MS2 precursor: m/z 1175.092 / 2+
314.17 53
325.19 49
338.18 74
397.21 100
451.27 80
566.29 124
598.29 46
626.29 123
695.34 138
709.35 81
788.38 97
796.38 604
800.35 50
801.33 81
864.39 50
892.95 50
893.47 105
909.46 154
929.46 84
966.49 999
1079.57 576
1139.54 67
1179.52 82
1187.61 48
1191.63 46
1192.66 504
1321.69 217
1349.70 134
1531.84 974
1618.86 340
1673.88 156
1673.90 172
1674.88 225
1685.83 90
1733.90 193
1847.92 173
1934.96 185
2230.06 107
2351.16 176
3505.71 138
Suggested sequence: EIATSNDSPLELLGLTEDIYR
How sure: 0.99
Modifications: none
Theoretical neutral mass: 2348.1747 Da
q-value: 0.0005
Protein: 3-hydroxyisobutyrate dehydrogenase (NEMVEDRAFT_v1g238019, A7RG59)
Position in protein: 265-285
Organism: Nematostella vectensis
Order not shown by the fragments: E1-A3, P9-L10, Y20-R21
Peak annotations: 338.18 is y2, 451.27 is y3, 566.29 is y4, 695.34 is y5, 796.38 is y6, 909.46 is y7, 966.49 is y8, 1079.57 is y9, 1192.66 is y10, 1321.69 is y11, 1531.84 is y13, 1618.86 is y14, 1733.90 is y15, 1847.92 is y16, 1934.96 is y17, 314.17 is b3, 397.21 is b4-18, 598.29 is b6-18, 801.33 is b8-17

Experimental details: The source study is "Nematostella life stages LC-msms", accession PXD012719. Organism(s): Nematostella vectensis. Proteins were proteolysed with trypsin. The instrument in this experiment was Q Exactive. Multiply charged fragments may be listed at their singly charged m/z, since the data were charge-deconvoluted.